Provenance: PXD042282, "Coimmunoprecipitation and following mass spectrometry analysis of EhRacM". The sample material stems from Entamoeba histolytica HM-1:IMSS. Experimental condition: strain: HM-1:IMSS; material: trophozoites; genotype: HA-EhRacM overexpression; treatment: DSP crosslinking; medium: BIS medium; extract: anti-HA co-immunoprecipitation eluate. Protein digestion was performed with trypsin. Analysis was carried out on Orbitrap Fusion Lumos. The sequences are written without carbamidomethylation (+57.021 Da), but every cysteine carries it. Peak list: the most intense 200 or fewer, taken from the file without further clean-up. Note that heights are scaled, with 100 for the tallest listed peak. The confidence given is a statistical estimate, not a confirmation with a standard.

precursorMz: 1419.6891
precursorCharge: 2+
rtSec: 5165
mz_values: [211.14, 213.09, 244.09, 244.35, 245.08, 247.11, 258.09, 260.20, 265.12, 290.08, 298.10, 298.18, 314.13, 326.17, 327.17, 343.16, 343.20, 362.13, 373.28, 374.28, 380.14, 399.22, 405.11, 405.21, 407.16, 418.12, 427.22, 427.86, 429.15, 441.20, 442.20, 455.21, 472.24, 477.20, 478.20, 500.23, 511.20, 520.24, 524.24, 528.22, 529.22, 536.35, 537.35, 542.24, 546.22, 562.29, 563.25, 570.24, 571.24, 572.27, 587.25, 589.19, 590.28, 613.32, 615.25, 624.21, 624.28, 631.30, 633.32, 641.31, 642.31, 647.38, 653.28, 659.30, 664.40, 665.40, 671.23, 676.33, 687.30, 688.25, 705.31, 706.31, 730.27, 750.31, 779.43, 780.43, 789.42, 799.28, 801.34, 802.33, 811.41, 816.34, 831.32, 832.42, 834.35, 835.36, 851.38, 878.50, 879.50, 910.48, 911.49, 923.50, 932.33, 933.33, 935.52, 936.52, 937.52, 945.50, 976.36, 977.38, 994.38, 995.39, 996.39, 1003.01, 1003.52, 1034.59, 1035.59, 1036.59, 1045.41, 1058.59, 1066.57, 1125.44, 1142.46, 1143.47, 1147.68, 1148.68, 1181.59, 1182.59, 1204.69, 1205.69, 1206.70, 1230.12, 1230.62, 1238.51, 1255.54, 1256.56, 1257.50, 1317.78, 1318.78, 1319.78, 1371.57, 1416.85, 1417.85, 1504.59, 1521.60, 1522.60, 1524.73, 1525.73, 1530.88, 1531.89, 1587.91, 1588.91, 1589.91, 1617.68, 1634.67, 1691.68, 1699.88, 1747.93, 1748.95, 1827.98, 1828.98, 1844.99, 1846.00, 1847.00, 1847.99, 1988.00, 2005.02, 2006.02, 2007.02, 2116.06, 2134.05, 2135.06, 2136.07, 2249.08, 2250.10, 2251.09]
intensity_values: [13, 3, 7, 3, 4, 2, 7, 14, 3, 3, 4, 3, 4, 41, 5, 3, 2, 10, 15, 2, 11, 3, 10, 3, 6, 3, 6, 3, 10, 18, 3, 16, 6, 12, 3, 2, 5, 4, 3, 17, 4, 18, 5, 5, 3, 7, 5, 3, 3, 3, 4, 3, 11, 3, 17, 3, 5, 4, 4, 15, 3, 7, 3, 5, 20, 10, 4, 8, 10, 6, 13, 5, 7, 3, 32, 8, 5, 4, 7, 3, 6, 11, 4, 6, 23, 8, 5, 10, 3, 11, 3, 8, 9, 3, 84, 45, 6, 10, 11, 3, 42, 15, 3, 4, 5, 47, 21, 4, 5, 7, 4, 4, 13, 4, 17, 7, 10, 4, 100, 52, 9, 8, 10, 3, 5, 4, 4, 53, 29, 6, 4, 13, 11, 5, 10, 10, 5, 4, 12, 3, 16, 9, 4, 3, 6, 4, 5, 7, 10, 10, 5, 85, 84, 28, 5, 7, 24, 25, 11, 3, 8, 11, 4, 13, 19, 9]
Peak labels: [(260.20, "y2"), (373.28, "y3"), (536.35, "y4"), (664.40, "y5"), (779.43, "y6"), (878.50, "y7"), (935.52, "y8"), (1034.59, "y9"), (1147.68, "y10"), (1204.69, "y11"), (1317.78, "y12"), (1416.85, "y13"), (1530.88, "y14"), (1587.91, "y15"), (1747.93, "y16"), (1844.99, "y17"), (2005.02, "y18"), (1003.01, "y18 2+"), (2134.05, "y19"), (2249.08, "y20"), (1181.59, "y21 2+"), (1230.12, "y22 2+"), (265.12, "b2"), (380.14, "b3"), (477.20, "b4"), (590.28, "b5"), (705.31, "b6"), (834.35, "b7"), (994.38, "b8"), (1521.60, "b13"), (1634.67, "b14"), (647.38, "y5-NH3"), (1827.98, "y17-NH3"), (1988.00, "y18-NH3"), (2116.06, "y19-H2O"), (247.11, "b2-H2O"), (362.13, "b3-H2O"), (572.27, "b5-H2O"), (687.30, "b6-H2O"), (816.34, "b7-H2O"), (976.36, "b8-H2O"), (562.29, "a5"), (211.14, "int PI"), (213.09, "int DP"), (244.09, "int DQ"), (245.08, "int DE"), (258.09, "int CP"), (290.08, "int EC"), (314.13, "int TDP"), (326.17, "int DPI"), (343.16, "int VDQ"), (405.11, "int DEC"), (405.21, "int QYL"), (407.16, "int DQY"), (418.12, "int CPC"), (427.22, "int TDPI"), (429.15, "int PCGN"), (441.20, "int DPID"), (455.21, "int PIDE"), (520.24, "int DQYL"), (528.22, "int PCGNV"), (615.25, "int PIDEC"), (641.31, "int PCGNVI"), (327.17, "int DPI isotope"), (374.28, "y3 isotope"), (442.20, "int DPID isotope"), (478.20, "b4 isotope"), (529.22, "int PCGNV isotope"), (537.35, "y4 isotope"), (642.31, "int PCGNVI isotope"), (665.40, "y5 isotope"), (706.31, "b6 isotope"), (780.43, "y6 isotope"), (835.36, "b7 isotope"), (879.50, "y7 isotope"), (936.52, "y8 isotope"), (937.52, "y8 2nd isotope"), (995.39, "b8 isotope"), (996.39, "b8 2nd isotope"), (1003.52, "y18 2+ isotope"), (1035.59, "y9 isotope"), (1036.59, "y9 2nd isotope"), (1148.68, "y10 isotope"), (1205.69, "y11 isotope"), (1206.70, "y11 2nd isotope"), (1230.62, "y22 2+ isotope"), (1318.78, "y12 isotope"), (1319.78, "y12 2nd isotope"), (1417.85, "y13 isotope"), (1522.60, "b13 isotope"), (1531.89, "y14 isotope"), (1588.91, "y15 isotope"), (1589.91, "y15 2nd isotope"), (1748.95, "y16 isotope"), (1828.98, "y17-NH3 isotope"), (1846.00, "y17 isotope"), (1847.00, "y17 2nd isotope"), (2006.02, "y18 isotope"), (2007.02, "y18 2nd isotope"), (2135.06, "y19 isotope"), (2136.07, "y19 2nd isotope"), (2250.10, "y20 isotope"), (2251.09, "y20 2nd isotope")]
Possible peptides:
1. YTDPIDECPCGNVIGLVGVDQYLLK (prob. 99%)
Mods: only the fixed ones | Calculated mass: 2837.3616 Da | Precursor mass error: +0.7 ppm | Explained intensity: 84% | Backbone bonds with an ion: 22 of 24 | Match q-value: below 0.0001 | Order taken from the database: Y1-T2, L24-K25